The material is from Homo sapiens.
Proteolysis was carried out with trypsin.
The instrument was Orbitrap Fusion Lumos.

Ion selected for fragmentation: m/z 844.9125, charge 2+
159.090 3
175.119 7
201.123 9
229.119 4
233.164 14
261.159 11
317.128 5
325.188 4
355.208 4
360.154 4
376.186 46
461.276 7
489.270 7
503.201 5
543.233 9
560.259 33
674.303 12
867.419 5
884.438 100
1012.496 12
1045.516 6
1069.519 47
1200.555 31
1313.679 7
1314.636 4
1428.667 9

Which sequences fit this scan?
1. FLDIMGQPINPQC[Carbamidomethyl]R	near certain, 99%

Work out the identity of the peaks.
175.119 -> y1, 201.123 -> internal LD-CO, 229.119 -> internal LD, 233.164 -> a2, 261.159 -> b2, 317.128 -> internal MGQ, 325.188 -> internal PIN, 376.186 -> b3, 461.276 -> a4, 489.270 -> b4, 543.233 -> y4-NH3, 560.259 -> y4, 674.303 -> y5, 867.419 -> y7-NH3, 884.438 -> y7, 1012.496 -> y8, 1069.519 -> y9, 1200.555 -> y10, 1428.667 -> y12

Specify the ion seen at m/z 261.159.
For m/z 261.159, the assignment is b2: the first 2 residues (FL), charge 1+.

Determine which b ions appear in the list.
b2, b3 and b4.